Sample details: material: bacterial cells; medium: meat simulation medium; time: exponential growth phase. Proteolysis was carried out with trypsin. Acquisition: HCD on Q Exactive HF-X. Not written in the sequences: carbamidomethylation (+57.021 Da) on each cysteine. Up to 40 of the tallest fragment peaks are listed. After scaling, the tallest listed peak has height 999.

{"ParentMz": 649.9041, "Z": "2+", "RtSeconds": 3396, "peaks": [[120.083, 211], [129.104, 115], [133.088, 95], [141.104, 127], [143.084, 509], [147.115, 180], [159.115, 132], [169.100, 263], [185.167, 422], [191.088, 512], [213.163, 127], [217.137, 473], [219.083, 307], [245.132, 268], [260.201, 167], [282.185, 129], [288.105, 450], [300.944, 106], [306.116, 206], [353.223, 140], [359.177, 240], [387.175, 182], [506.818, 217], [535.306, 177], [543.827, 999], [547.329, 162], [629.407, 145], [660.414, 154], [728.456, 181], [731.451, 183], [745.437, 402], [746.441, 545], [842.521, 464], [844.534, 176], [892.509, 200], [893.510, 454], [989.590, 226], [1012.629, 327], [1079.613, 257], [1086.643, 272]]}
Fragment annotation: y1+ +K (147.115) | y2+ +L (260.201) | y6+ (629.407) | y8+ +NV (842.521) | y9+ +F (989.590) | y10+ +P (1086.643) | y10++ (543.827) | b2+ +LV (213.163) | y1-H2O+ (129.104) | a2+ (185.167) | PFN internal (359.177) | imm(F) (120.083)
Best match: LVPFNVNAAILK
Confidence: 99%
Calculated monoisotopic mass: 1297.7758 Da | Precursor error: +13.7 ppm | Explained intensity: 33% | Source protein: 3'-5' exonuclease DinG (dinG, A0A7Z8CY97) | Protein positions: 337-348 | Protein's organism: Carnobacterium divergens | Precursor neutral mass: 1297.794 Da | Order not shown by the fragments: L1-V2, N5-V6, N7-I10